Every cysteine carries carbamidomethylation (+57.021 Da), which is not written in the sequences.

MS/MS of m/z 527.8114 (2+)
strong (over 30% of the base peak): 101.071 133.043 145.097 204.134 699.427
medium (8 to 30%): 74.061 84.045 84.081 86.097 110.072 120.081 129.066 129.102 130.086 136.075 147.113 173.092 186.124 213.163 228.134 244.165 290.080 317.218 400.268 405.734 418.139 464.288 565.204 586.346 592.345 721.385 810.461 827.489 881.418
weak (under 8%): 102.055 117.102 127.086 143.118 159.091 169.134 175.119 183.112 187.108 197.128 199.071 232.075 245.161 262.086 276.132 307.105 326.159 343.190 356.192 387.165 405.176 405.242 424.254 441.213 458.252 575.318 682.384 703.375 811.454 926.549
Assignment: GAVQIWRPK, near certain
PTMs: none; Chemical formula: C49H79N15O11; Calculated mass: 1053.6083 Da; Bonds covered: 7 of 8; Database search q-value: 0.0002; Taxon: Dreissena polymorpha; Neutral mass: 1053.608 Da; Residues the ladder does not order: G1-A2
Assigned peaks: y1 (147.113), y2 (244.165), y3 (400.268), y4 (586.346), y5 (699.427), y6 (827.489), y7 (926.549), b2 (129.066), b3 (228.134), b4 (356.192), b7 (811.454), y1-H2O (129.102), y1-NH3 (130.086), y6-NH3 (810.461), y6-NH3++ (405.734), a2 (101.071), immonium Q-NH3 (84.045), immonium K-NH3 (84.081), immonium L/I (86.097), immonium W (159.091)
Probably co-isolated: TACEQFLGK, 2+, precursor 527.25. Ions: b2 (173.092), y2 (204.134), y3 (317.218), y4 (464.288), y5 (592.345), y6 (721.385), y7 (881.418)

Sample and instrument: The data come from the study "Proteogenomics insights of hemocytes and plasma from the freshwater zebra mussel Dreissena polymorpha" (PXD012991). The sample was sourced from Dreissena polymorpha. Enzymatic digestion was performed using trypsin. Instrument = Q Exactive.